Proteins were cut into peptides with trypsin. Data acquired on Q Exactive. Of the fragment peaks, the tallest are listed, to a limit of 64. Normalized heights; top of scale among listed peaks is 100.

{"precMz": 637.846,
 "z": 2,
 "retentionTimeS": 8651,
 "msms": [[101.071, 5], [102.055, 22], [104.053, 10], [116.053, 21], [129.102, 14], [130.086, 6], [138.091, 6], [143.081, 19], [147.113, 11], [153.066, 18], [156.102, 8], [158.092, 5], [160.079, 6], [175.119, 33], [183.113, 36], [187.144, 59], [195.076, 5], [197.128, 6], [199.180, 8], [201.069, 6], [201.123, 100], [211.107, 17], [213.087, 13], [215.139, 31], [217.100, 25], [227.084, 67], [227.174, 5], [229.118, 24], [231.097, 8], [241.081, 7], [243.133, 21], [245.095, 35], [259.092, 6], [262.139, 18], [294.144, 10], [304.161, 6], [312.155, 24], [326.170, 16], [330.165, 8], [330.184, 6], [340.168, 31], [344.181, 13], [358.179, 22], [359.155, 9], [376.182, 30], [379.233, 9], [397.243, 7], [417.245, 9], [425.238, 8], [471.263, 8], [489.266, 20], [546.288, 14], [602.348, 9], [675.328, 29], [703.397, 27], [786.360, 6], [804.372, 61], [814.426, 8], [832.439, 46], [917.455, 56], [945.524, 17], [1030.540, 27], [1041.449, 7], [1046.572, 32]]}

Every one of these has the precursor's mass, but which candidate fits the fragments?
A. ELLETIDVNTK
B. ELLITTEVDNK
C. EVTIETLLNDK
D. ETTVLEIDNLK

C (EVTIETLLNDK). The matched b and y ions number 3 for A, 3 for B, 11 for C and 4 for D.

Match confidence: 0.99
Peak assignments: 201.123: a2, 832.439: y7, 1046.572: y9, 376.182: y3, 703.397: y6, 229.118: b2, 312.155: b3-18, 102.055: a1, 489.266: y4, 262.139: y2, 211.107: b2-18, 945.524: y8, 326.170: internal TIE-18, 129.102: y1-18, 344.181: internal TIE, 147.113: y1, 359.155: y3-17, 602.348: y5, 330.165: b3, 425.238: b4-18, 814.426: y7-18, 130.086: y1-17